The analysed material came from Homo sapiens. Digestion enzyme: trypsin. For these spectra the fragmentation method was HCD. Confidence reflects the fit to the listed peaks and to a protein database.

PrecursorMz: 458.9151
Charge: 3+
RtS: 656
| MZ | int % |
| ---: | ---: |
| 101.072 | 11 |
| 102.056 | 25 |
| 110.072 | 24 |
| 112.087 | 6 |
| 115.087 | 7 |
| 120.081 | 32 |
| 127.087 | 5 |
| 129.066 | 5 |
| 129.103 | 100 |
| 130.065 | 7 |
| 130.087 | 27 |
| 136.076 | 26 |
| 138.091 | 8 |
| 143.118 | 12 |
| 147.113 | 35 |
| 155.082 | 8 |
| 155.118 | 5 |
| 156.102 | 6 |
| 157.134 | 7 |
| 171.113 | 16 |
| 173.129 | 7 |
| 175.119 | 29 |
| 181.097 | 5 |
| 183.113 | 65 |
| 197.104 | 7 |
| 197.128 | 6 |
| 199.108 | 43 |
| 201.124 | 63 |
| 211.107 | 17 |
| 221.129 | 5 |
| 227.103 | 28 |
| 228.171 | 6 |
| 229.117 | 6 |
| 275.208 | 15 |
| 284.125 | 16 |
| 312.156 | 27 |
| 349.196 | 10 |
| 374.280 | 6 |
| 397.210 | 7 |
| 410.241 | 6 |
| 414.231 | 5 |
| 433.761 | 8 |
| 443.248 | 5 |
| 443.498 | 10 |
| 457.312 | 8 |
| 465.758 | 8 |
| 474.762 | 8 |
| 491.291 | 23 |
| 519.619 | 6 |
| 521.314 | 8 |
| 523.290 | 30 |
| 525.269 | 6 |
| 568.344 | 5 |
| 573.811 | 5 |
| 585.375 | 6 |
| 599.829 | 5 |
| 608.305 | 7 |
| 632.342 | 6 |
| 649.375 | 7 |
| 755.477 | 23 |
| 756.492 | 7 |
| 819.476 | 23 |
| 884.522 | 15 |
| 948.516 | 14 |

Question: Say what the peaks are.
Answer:
mz,ion
129.103,y1-18
201.124,a2
147.113,y1
523.290,y9^2+
312.156,b3-18
130.087,y1-17
102.056,a1
819.476,y7
491.291,y9-64^2+
755.477,y7-64
211.107,b2-18
284.125,int(PEG)
884.522,y8-64
275.208,y2
948.516,y8
101.072,imm. Q
349.196,y9^3+
521.314,y4
465.758,y8-18^2+
457.312,y4-64
474.762,y8^2+
649.375,y5
397.210,int(PEGL)
525.269,int(PEGLQ)
374.280,y3
229.117,b2
585.375,y5-64
410.241,y7^2+
632.342,y5-17
573.811,y10^2+

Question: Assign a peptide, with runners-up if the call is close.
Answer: {"EVTPEGLQM[Oxidation]VKK": "99%"}